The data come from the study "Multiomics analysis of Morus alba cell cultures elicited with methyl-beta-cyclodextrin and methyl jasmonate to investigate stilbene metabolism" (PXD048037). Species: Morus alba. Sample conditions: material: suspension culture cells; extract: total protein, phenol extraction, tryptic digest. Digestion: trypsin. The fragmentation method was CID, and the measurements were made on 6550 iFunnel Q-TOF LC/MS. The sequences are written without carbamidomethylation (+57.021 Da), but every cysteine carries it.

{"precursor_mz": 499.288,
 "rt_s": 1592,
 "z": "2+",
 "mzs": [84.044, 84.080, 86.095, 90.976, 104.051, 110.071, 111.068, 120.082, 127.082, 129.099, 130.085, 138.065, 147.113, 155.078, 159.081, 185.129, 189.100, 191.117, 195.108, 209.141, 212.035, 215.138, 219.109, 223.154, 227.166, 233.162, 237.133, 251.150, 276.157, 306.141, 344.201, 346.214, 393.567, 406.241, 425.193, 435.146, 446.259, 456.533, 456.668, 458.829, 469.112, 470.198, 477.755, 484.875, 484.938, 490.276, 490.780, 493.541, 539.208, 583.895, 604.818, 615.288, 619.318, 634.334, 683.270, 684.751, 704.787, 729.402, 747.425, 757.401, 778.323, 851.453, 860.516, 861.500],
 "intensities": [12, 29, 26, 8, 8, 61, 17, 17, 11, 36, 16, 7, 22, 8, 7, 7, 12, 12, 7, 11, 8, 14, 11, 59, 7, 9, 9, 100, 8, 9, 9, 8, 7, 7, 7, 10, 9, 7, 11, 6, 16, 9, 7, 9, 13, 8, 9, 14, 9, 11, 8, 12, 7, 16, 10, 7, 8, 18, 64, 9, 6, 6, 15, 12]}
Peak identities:
- y(1), 147.113
- y(2), 276.157
- y(4), 446.259
- y(6), 634.334
- y(7), 747.425
- y(8), 860.516
- b(2), 251.150
- b(8), 851.453
- y(1)-NH3, 130.085
- y(7)-H2O, 729.402
- a(2), 223.154
- precursor-H2O 2+, 490.276
- precursor-NH3 2+, 490.780
- LT internal, 215.138
- immonium E-H2O, 84.044
- immonium K-NH3, 84.080
- immonium L/I, 86.095
- immonium H, 110.071
Proposed sequence: HILTSIGEK
Est. probability: 0.99
Modified residues: none
Chemical formula: C44H76N12O14
Bond coverage: 6 of 8
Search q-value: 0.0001
Observed mass: 996.561 Da
Residues the ladder does not order: T4-S5, I6-G7